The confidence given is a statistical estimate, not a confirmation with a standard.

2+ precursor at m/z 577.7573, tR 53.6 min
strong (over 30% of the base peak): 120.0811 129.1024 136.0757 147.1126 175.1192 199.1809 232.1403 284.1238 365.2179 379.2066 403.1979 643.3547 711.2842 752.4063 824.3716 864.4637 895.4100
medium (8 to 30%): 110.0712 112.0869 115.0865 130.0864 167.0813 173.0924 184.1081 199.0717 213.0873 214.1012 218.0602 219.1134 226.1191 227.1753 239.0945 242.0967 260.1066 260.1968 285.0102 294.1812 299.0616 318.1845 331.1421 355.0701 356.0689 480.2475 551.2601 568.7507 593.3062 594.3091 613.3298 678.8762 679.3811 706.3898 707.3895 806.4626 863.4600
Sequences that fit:
- QMAIC(+57.02)GDFGR	99%
Molecular formula: C47H75N15O15S2
Theoretical neutral mass: 1153.5008 Da
Precursor mass error: -0.7 ppm
Neutral mass: 1153.500 Da
Interpreted peaks:
175.1192	y1
232.1403	y2
379.2066	y3
551.2601	y5
711.2842	y6
824.3716	y7
895.4100	y8
260.1066	b2
331.1421	b3
242.0967	b2-H2O
568.7507	parent-H2O²⁺
112.0869	imm R-NH3
120.0811	imm F

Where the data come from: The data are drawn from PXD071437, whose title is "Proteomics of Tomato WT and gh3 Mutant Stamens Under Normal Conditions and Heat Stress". The biological material was derived from Solanum lycopersicum. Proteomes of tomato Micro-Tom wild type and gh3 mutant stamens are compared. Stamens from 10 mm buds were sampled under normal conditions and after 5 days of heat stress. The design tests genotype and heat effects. Experimental condition: strain: Micro-Tom; material: stamens from 10 mm floral buds. The proteins underwent trypsin digestion. Tandem mass spectra were obtained on Q Exactive.